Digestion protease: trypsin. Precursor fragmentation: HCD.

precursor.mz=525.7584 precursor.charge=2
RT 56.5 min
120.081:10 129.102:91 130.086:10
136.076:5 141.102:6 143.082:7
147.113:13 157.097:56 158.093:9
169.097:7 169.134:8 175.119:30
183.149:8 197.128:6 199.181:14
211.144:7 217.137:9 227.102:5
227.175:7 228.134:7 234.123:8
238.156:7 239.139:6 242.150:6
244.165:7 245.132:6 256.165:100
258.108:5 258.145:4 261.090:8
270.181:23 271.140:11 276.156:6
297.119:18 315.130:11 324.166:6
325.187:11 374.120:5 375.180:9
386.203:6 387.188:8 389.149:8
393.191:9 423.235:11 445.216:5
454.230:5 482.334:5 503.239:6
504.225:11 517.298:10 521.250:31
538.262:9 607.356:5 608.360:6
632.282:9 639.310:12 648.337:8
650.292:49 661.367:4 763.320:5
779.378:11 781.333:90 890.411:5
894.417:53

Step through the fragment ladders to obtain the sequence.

With m/z 525.7584 and charge 2+, the precursor has a neutral mass of 1049.502 Da.

Reading the y ions from the C-terminus, with water plus a proton (19.018) as the start:
y1 175.119: +156.101 = R
y3 393.191: +218.072 = maybe A + M(+15.99), or M + S; order not shown
y4 521.250: +128.059 = Q
y5 650.292: +129.042 = E
y6 781.333: +131.041 = M
y7 894.417: +113.084 = L/I
Remainder from the last y ion to MH+: 156.09 = maybe R, or G + V; order not shown

b-ion ladder, read starting at the N-terminus, from a single proton (1.007):
b(n) 157.097: +156.090 = maybe R, or G + V; order not shown
b(n) 270.181: +113.084 = L/I

What the steps support is {156.090}LMEQ{218.072}R; they leave the rest open. L = Leu or Ile.

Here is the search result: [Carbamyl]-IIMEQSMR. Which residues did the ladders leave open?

[Carbamyl]-I weighs 156.090, for the gap of 156.090.
SM weighs 218.073, for the gap of 218.072.
Calculated mass 1049.500 Da; observed 1049.502 Da.

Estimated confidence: 99%
Fragment assignments: a1 = 129.102, y6 = 781.333, b1 = 157.097, y7 = 894.417, y5 = 650.292, y4 = 521.250, y1 = 175.119, b2 = 270.181, y4-NH3 = 504.225, y3 = 393.191, internal IM-CO = 217.137, y3-H2O = 375.180, y5-H2O = 632.282, y1-NH3 = 158.093, internal MEQ = 389.149, internal ME = 261.090, y4-H2O = 503.239, internal IM = 245.132, y6-H2O = 763.320, internal EQ = 258.108